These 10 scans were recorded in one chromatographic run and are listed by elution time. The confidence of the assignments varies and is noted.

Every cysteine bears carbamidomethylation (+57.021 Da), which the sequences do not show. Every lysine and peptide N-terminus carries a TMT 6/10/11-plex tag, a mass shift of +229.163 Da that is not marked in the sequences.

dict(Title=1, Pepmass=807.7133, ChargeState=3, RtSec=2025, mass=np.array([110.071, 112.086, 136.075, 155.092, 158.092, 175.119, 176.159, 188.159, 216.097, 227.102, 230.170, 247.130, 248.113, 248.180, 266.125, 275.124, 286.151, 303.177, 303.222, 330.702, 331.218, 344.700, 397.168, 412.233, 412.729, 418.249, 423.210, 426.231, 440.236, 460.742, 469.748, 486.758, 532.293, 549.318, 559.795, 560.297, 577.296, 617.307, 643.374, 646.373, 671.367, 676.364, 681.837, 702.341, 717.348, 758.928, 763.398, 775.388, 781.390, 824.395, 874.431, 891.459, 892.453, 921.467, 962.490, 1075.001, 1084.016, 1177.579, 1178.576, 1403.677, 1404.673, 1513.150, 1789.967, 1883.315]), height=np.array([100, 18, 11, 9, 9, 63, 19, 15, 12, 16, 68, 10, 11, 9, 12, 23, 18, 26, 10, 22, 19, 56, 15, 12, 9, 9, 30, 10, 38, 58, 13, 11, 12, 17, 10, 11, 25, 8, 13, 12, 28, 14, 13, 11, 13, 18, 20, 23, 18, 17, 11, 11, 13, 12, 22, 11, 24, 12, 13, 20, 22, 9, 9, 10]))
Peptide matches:
1. TSNRYS[Phospho]PESQAQSVHHQR - very strong, 99%
Modifications: phosphorylation on S6
Protein match: Nuclear receptor corepressor 1 (NCOR1, O75376)
Location: 2097-2114
Order not shown by the fragments: P7-E8, S9-Q10
Fragment ions:
imm(H) 110.071
imm(R-NH3) 112.086
imm(Y) 136.075
y1-NH3 158.092
y1 175.119
internal SQ 216.097
internal PE 227.102
tag ion 230.170
internal HH-CO 247.130
internal HQ 266.125
internal HH 275.124
y2-NH3 286.151
y2 303.177
a1 303.222
b1 331.218
b4^2+ 344.700
b2 418.249
y3-NH3 423.210
b5^2+ 426.231
y3 440.236
b6-H3PO4^2+ 460.742
b3 532.293
y4 577.296
b9-H3PO4^2+ 617.307
b4-NH3 671.367
y5 676.364
y12^2+ 702.341
y6 763.398
b13-H3PO4^2+ 824.395
y7-NH3 874.431
y7 891.459
y8 962.490
y10 1177.579
y10 iso1 1178.576
y12 1403.677
y12 iso1 1404.673

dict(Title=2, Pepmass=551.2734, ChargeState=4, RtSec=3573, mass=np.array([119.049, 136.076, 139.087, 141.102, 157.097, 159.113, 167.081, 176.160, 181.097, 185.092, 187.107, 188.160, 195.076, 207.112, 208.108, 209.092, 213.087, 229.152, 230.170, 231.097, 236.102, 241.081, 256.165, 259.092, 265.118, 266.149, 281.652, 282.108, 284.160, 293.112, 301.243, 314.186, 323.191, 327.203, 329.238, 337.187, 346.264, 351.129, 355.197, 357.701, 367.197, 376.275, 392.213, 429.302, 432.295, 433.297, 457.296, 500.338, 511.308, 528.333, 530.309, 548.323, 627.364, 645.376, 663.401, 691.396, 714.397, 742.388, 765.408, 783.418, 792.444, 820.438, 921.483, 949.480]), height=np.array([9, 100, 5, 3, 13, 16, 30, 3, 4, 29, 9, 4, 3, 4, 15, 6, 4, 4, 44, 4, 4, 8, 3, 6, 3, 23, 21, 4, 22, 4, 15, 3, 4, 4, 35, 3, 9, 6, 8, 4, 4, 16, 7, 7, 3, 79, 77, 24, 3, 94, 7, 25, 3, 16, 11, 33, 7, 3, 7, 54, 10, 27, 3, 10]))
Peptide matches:
1. VQAYEEPSVASS[Phospho]PN[Deamidated]GK - strong, 90%
Modifications: phosphorylation on S12 and deamidation on N14
Protein match: Ribonucleases P/MRP protein subunit POP1 (POP1, Q99575)
Location: 719-734
Order not shown by the fragments: P7-S12
Fragment ions:
imm(Y) 136.076
internal PS-CO 157.097
internal SV-CO 159.113
internal PS-H2O 167.081
internal PS 185.092
internal SV 187.107
internal PN[Deamidated] 213.087
tag ion 230.170
internal EE-CO 231.097
internal EE-H2O 241.081
internal EE 259.092
internal YE-CO 265.118
y3-NH3^2+ 266.149
internal PSV 284.160
internal YE 293.112
a1 301.243
y4^2+ 323.191
b1 329.238
internal PSVA 355.197
y5-H3PO4^2+ 357.701
y1 376.275
a2 429.302
y2 433.297
b2 457.296
a3 500.338
b3-NH3 511.308
b3 528.333
y3-H2O 530.309
y3 548.323
y4-H2O 627.364
y4 645.376
a4 663.401
b4 691.396
y5-H3PO4 714.397
a5 792.444
b5 820.438
a6 921.483
b6 949.480

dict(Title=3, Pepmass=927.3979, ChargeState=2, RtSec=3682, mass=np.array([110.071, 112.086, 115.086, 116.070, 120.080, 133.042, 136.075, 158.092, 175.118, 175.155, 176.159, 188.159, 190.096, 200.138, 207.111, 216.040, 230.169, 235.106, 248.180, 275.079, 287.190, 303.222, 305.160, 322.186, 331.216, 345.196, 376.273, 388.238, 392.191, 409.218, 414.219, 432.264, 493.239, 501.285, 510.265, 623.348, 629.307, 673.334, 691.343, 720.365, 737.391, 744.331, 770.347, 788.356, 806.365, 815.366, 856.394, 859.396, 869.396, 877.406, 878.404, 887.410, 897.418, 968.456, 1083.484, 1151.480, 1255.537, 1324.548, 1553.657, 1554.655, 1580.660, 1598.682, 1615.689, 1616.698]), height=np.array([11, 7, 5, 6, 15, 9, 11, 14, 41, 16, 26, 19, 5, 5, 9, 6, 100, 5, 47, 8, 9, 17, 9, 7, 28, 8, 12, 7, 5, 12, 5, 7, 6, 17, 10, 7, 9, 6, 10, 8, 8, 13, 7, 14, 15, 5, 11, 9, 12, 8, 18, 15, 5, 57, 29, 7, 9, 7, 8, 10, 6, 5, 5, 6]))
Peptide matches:
1. TTS[Phospho]GDDACNLTSFR - very strong, 99%
Modifications: phosphorylation on S3
Protein match: Dedicator of cytokinesis protein 7 (DOCK7, Q96N67)
Location: 450-463
Order not shown by the fragments: G4-D5
Fragment ions:
imm(R-NH3) 112.086
imm(F) 120.080
imm(C(cam)) 133.042
y1-NH3 158.092
y1 175.118
internal SF-CO 207.111
tag ion 230.169
internal SF 235.106
internal CN 275.079
a1 303.222
y2-NH3 305.160
y2 322.186
b1 331.216
y3-NH3 392.191
y3 409.218
b2 432.264
y4-NH3 493.239
b3-H3PO4 501.285
y4 510.265
y5 623.348
b5-H3PO4 673.334
y6-NH3 720.365
y6 737.391
b6-H3PO4 788.356
b7-H3PO4 859.396
precursor-H3PO4^2+ 878.404
y7 897.418
y8 968.456
y9 1083.484
y11 1255.537
y12-H3PO4 1324.548

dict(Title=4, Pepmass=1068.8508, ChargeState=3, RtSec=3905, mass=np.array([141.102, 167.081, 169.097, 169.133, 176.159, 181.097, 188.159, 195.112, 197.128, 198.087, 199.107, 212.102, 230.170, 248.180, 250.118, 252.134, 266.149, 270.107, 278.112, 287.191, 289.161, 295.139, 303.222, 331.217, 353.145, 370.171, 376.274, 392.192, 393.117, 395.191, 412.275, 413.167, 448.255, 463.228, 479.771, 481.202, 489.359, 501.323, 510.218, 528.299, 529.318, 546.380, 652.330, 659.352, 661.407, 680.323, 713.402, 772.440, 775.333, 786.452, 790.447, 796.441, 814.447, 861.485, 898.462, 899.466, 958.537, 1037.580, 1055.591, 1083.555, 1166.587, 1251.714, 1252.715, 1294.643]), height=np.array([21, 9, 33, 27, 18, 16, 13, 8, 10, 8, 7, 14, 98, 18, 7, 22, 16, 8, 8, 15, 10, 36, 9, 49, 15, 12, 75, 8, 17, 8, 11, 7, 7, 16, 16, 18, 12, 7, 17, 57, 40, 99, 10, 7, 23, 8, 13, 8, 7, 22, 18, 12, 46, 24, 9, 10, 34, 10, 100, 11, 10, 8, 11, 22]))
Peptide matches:
1. TPTPSTPGDT[Phospho]QPNT[Phospho]PAPVPPAEDGIK selected as M+1 - strong, 90%
2. TPTPSTPGDT[Phospho]QPN[Deamidated]T[Phospho]PAPVPPAEDGIK - very weak, 10%
A deamidated peptide is hard to tell from a heavier isotope of the unmodified one.
Modifications: phosphorylation on T10 and phosphorylation on T14
Protein match: Chromodomain-helicase-DNA-binding protein 4 (CHD4, Q14839)
Location: 1540-1565
Order not shown by the fragments: P2-T3, P4-S5, P7-D9, T10-A16, P17-V18
Fragment ions for the first candidate:
internal PA-CO 141.102
internal PA 169.097
internal PV-CO 169.133
internal PT-H2O 181.097
internal PP 195.112
internal PV 197.128
internal PT 199.107
internal PN 212.102
tag ion 230.170
internal PAP 266.149
internal PGD 270.107
a1 303.222
b1 331.217
y1 376.274
internal PNT[Phospho] 393.117
internal PPAE 395.191
internal PAED 413.167
y7^2+ 479.771
y2 489.359
a3 501.323
internal PPAED 510.218
y8^2+ 528.299
b3 529.318
y3 546.380
y4 661.407
b5 713.402
y5-H2O 772.440
a6 786.452
y5 790.447
b6-H2O 796.441
b6 814.447
y6 861.485
y7 958.537
y8-H2O 1037.580
y8 1055.591
b9 1083.555
b10-H3PO4 1166.587
y10 1251.714
y10 iso1 1252.715
b11-H3PO4 1294.643

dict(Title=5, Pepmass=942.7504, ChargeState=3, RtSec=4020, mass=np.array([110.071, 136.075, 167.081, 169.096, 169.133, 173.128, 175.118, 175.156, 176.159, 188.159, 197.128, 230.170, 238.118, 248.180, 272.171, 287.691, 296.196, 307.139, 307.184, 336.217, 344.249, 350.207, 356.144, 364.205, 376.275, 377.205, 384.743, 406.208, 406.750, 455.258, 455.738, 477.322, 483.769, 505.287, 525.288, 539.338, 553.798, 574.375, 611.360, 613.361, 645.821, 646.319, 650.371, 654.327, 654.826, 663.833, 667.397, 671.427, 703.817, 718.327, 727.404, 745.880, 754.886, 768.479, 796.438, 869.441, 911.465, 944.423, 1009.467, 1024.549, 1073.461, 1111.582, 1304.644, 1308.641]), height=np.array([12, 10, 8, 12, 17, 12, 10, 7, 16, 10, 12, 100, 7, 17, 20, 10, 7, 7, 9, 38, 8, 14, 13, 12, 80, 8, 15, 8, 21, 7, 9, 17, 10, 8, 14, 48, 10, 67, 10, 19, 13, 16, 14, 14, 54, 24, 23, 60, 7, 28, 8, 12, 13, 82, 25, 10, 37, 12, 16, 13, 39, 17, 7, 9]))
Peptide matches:
1. RTGS[Phospho]NIS[Phospho]GASS[Phospho]DISLDEQYK - very weak, 30%
2. RTGS[Phospho]NIS[Phospho]GAS[Phospho]SDISLDEQYK - very weak, 25%
3. RTGS[Phospho]NISGAS[Phospho]S[Phospho]DISLDEQYK - very weak, 15%
4. RT[Phospho]GSNIS[Phospho]GASS[Phospho]DISLDEQYK - very weak, 10%
Same sequence; the site is what is uncertain.
Fragment ions for the first candidate:
imm(Y) 136.075
tag ion 230.170
b4-H3PO4^2+ 307.184
b5-H3PO4^2+ 364.205
y1 376.275
y2 539.338
b4-H3PO4 613.361
y3-NH3 650.371
y3 667.397
b5-H3PO4 727.404
y4 796.438
y5 911.465
y16-H3PO4^2+ 1009.467
y6 1024.549
y7 1111.582

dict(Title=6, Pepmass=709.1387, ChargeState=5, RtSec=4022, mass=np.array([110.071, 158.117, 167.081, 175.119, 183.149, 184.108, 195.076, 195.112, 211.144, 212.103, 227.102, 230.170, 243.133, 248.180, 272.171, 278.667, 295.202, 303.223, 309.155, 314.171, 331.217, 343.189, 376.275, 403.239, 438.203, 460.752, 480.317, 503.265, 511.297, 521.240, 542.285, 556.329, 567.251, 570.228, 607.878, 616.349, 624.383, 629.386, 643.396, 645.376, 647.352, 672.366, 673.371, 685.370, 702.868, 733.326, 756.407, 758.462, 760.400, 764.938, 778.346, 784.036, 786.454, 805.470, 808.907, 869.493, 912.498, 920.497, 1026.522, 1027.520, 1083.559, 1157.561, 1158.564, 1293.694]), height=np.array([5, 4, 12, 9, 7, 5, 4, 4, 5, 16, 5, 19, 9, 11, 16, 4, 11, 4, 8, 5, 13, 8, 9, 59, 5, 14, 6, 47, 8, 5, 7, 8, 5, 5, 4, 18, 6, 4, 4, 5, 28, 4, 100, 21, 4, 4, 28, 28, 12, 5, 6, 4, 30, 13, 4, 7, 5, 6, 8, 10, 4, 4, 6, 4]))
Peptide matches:
1. TGDLGIPPNPEDRS[Phospho]PSPEPIY[Phospho]N[Deamidated]SEGKR - strong, 85%
Modifications: phosphorylation on S14, phosphorylation on Y21 and deamidation on N22
Protein match: Splicing factor 1 (SF1, Q15637)
Location: 67-93
Order not shown by the fragments: G2-D3, P7-Y21, S23-E24, G25-K26
Fragment ions:
y1 175.119
internal IP-CO 183.149
internal PN-CO 184.108
internal PP 195.112
internal IP 211.144
internal PN 212.103
internal PE 227.102
tag ion 230.170
y3^2+ 295.202
a1 303.223
internal PPN 309.155
b1 331.217
y5^2+ 403.239
y6^2+ 460.752
b3 503.265
b4 616.349
a5 645.376
b5 673.371
a6 758.462
b6 786.454
y5 805.470
y6 920.497

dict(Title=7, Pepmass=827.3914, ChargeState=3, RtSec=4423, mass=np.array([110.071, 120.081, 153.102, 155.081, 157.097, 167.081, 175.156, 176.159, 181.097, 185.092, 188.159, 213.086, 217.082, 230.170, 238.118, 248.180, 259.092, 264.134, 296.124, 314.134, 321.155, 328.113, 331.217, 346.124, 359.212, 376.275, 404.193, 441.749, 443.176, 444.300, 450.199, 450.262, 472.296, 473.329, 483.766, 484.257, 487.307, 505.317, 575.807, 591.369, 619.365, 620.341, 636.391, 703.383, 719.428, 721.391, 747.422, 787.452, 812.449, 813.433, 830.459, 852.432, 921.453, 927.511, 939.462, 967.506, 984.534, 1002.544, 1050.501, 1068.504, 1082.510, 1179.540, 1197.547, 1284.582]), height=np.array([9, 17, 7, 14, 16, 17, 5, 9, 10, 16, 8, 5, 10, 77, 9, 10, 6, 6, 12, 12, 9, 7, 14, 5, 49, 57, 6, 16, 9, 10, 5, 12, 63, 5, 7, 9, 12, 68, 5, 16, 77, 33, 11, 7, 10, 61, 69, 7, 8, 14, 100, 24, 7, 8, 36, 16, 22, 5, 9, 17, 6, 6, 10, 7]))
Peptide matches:
1. ELFQTPGP[Oxidation]S[Phospho]EESMTDEK selected as M+1 - strong, 95%
Modifications: oxidation on P8 and phosphorylation on S9
Protein match: Proliferation marker protein Ki-67 (MKI67, P46013)
Location: 1107-1123
Order not shown by the fragments: T5-G7, P8-S9
Fragment ions:
imm(F) 120.081
internal PG 155.081
internal ES 217.082
tag ion 230.170
internal EE 259.092
internal EES-H2O 328.113
a1 331.217
internal EES 346.124
b1 359.212
y1 376.275
a2 444.300
b2 472.296
y2-H2O 487.307
y2 505.317
a3 591.369
b3 619.365
y3 620.341
y4-H2O 703.383
a4 719.428
y4 721.391
b4 747.422
b5-H2O 830.459
y5 852.432
y6-H2O 921.453
b6-H2O 927.511
y6 939.462
b7-H2O 984.534
b7 1002.544
y7-H2O 1050.501
y7 1068.504
y8-H2O 1179.540
y8 1197.547

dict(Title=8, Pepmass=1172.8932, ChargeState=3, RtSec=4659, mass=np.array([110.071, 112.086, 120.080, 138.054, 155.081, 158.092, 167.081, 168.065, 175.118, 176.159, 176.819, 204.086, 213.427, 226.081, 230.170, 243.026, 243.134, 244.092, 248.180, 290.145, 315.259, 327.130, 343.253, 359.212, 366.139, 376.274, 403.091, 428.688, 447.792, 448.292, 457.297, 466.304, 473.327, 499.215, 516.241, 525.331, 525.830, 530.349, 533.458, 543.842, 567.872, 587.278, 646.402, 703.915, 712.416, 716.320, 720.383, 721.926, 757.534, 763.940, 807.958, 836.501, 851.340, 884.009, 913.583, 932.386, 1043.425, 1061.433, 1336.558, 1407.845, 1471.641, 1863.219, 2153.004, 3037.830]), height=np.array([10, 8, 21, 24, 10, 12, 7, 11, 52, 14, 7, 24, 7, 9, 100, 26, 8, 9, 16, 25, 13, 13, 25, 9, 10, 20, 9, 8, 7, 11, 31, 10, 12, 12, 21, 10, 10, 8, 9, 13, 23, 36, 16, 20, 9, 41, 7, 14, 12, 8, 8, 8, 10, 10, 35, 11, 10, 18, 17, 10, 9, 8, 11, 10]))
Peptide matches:
1. IKGSS[Phospho]PGIQDTLEAEDGAFETDEAPEDR selected as M+1 - moderate, 70%
2. IKGS[Phospho]SPGIQDTLEAEDGAFETDEAPEDR selected as M+1 - very weak, 20%
Same sequence; the site is what is uncertain.
Protein match: WD repeat-containing protein 3 (WDR3, Q9UNX4)
Location: 237-264
Fragment ions for the first candidate:
imm(R-NH3) 112.086
imm(F) 120.080
internal PG 155.081
y1-NH3 158.092
y1 175.118
tag ion 230.170
internal LE 243.134
internal QD 244.092
y2 290.145
a1 315.259
b1 343.253
b5-H3PO4^2+ 457.297
y4-NH3 499.215
y4 516.241
y5 587.278
b10-H3PO4^2+ 712.416
y6 716.320
b3 757.534
b13-H3PO4^2+ 884.009
b5-H3PO4 913.583
y8 932.386
y9-H2O 1043.425
y9 1061.433
y12 1336.558

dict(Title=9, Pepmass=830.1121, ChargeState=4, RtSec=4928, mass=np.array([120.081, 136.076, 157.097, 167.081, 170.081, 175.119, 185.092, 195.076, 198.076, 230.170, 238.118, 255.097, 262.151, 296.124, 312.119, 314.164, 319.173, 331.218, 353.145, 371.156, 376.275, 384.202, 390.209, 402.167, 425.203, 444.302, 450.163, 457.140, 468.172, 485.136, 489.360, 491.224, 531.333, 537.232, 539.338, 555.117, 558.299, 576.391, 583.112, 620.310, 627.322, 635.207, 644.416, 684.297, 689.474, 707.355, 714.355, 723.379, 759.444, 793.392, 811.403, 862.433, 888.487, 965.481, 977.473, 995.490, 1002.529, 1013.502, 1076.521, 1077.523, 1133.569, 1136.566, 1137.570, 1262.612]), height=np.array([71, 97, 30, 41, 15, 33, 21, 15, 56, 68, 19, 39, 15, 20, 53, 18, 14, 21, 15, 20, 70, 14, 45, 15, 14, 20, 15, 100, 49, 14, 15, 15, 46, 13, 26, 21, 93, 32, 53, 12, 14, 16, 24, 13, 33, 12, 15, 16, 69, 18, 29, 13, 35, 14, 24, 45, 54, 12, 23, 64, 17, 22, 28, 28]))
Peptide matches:
1. TISIDENM[Oxidation]EPS[Phospho]PTGDFYPSPSS[Phospho]PAAGSR selected as M+2 - moderate, 75%
2. TISIDENM[Oxidation]EPSPTGDFY[Phospho]PSPSS[Phospho]PAAGSR selected as M+2 - very weak, 10%
3. TISIDENM[Oxidation]EPSPT[Phospho]GDFYPSPSS[Phospho]PAAGSR selected as M+2 - very weak, 10%
Same sequence; the site is what is uncertain.
Protein match: Nuclear factor 1 B-type (NFIB, O00712)
Location: 274-301
Fragment ions for the first candidate:
imm(F) 120.081
imm(Y) 136.076
y1 175.119
tag ion 230.170
y2 262.151
y7-H3PO4^2+ 314.164
y3 319.173
b1 331.218
internal PTGD 371.156
y4 390.209
b2 444.302
b3 531.333
y6 558.299
y7-H3PO4 627.322
internal PS[Phospho]PTGD 635.207
b4 644.416
y8-H3PO4 714.355
b5 759.444
y9-H3PO4 811.403
b6 888.487
y11-H3PO4 995.490
b7 1002.529

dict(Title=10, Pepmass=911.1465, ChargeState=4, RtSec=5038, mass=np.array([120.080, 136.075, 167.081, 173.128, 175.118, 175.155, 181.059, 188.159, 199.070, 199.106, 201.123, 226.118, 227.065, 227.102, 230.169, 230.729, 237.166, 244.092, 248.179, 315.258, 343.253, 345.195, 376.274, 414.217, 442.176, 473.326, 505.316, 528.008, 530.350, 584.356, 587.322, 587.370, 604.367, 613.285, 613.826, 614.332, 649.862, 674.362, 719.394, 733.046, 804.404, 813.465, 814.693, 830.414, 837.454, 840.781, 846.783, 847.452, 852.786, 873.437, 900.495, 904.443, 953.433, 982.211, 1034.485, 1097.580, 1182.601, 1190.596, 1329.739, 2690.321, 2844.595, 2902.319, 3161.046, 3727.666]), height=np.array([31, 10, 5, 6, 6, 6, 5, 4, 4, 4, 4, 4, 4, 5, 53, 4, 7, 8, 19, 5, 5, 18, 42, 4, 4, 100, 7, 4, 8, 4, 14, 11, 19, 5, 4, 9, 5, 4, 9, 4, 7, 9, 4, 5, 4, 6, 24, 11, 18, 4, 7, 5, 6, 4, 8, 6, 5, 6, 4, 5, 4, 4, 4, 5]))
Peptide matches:
1. LEDSEVRS[Phospho]VAS[Phospho]NQS[Phospho]EMEFSSLQDMPK - very weak, 15%
2. LEDSEVRS[Phospho]VAS[Phospho]NQSEMEFS[Phospho]SLQDMPK - very weak, 10%
3. LEDSEVRS[Phospho]VASNQS[Phospho]EMEFS[Phospho]SLQDMPK - very weak, 10%
4. LEDSEVRS[Phospho]VAS[Phospho]NQSEMEFSS[Phospho]LQDMPK - very weak, 10%
Same sequence; the site is what is uncertain.
Fragment ions for the first candidate:
imm(F) 120.080
internal SL-CO 173.128
internal SL 201.123
tag ion 230.169
y2^2+ 237.166
internal QD 244.092
a1 315.258
b1 343.253
y1 376.274
y2 473.326
b3 587.322
y3 604.367
b8^2+ 613.285
b9-H3PO4^2+ 613.826
y4 719.394
y5 847.452

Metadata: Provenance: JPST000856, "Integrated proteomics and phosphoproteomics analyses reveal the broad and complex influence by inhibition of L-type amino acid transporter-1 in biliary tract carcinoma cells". The sample was sourced from Homo sapiens. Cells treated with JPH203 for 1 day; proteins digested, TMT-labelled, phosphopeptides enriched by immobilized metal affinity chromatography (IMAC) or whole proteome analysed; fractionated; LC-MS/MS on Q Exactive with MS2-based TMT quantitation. The sample: strain: KKU-213; material: biliary tract cancer cells; extract: IMAC phosphopeptide enrichment. Proteolysis was carried out with trypsin. Acquired on Q Exactive.